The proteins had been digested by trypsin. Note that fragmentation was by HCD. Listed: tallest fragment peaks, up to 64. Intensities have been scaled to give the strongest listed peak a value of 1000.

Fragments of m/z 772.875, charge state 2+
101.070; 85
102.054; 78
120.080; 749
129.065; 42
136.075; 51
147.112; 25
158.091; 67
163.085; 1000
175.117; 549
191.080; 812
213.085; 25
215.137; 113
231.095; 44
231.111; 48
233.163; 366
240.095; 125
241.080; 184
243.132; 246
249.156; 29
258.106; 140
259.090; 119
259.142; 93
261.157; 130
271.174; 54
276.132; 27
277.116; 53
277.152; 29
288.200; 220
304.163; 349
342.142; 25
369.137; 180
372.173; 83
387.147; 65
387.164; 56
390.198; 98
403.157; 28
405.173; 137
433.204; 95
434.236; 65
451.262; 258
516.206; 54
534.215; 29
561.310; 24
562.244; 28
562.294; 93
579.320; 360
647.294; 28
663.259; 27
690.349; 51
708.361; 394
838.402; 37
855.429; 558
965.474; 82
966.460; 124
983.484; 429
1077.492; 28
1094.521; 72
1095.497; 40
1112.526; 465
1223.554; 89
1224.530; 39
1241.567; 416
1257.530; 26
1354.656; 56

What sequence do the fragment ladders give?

The neutral mass is 1543.735 Da for the 2+ precursor at m/z 772.875.

y series, read from the C-terminus, beginning at water plus a proton (19.018):
y1 175.117: +156.099 = R
y2 288.200: +113.083 = L/I
y3 451.262: +163.062 = Y
y4 579.320: +128.058 = Q
y5 708.361: +129.041 = E
y6 855.429: +147.068 = F
y7 983.484: +128.055 = Q
y8 1112.526: +129.042 = E
y9 1241.567: +129.041 = E
y10 1354.656: +113.089 = L/I
Subtracting the last y ion from MH+: 190.09 = F with the terminal +43.01

b series from the N-terminal end, starting value H+ (1.007):
b1 191.080: +190.073 = F with the terminal +43.01
b2 304.163: +113.083 = L/I
b3 433.204: +129.041 = E
b4 562.244: +129.040 = E
b? 1257.530: +695.286 = a gap that this step does not resolve
MH+ less water exceeds the last b ion by 269.20, corresponding to tentatively L/I + R, order unknown

Peptide matched to the spectrum: [+43.0058]-FIEEQFEQYLR, computed mass 1543.731 Da. Caveat: nothing in these steps tells L from I.

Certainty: very high, 99%
Ion assignments: 101.070 -> Imm-Q | 102.054 -> Imm-E | 120.080 -> Imm-F | 136.075 -> Imm-Y | 158.091 -> y1-NH3 | 163.085 -> a1 | 175.117 -> y1 | 191.080 -> b1 | 215.137 -> internal-IE-CO | 231.095 -> internal-EE-CO | 240.095 -> internal-EQ-H2O | 241.080 -> internal-EE-H2O | 243.132 -> internal-IE | 249.156 -> internal-YL-CO | 258.106 -> internal-EQ | 259.090 -> internal-EE | 271.174 -> y2-NH3 | 276.132 -> internal-QF | 277.116 -> internal-FE | 277.152 -> internal-YL | 288.200 -> y2 | 304.163 -> b2 | 369.137 -> internal-EEQ-H2O | 372.173 -> internal-IEE | 387.147 -> internal-EEQ | 387.164 -> internal-EQF-H2O | 405.173 -> internal-EQF | 433.204 -> b3 | 434.236 -> y3-NH3 | 451.262 -> y3 | 534.215 -> internal-EEQF | 561.310 -> y4-H2O | 562.244 -> b4 | 562.294 -> y4-NH3 | 579.320 -> y4 | 690.349 -> y5-H2O | 708.361 -> y5 | 838.402 -> y6-NH3 | 855.429 -> y6 | 965.474 -> y7-H2O | 966.460 -> y7-NH3 | 983.484 -> y7 | 1094.521 -> y8-H2O | 1095.497 -> y8-NH3 | 1112.526 -> y8 | 1223.554 -> y9-H2O | 1241.567 -> y9 | 1257.530 -> b9 | 1354.656 -> y10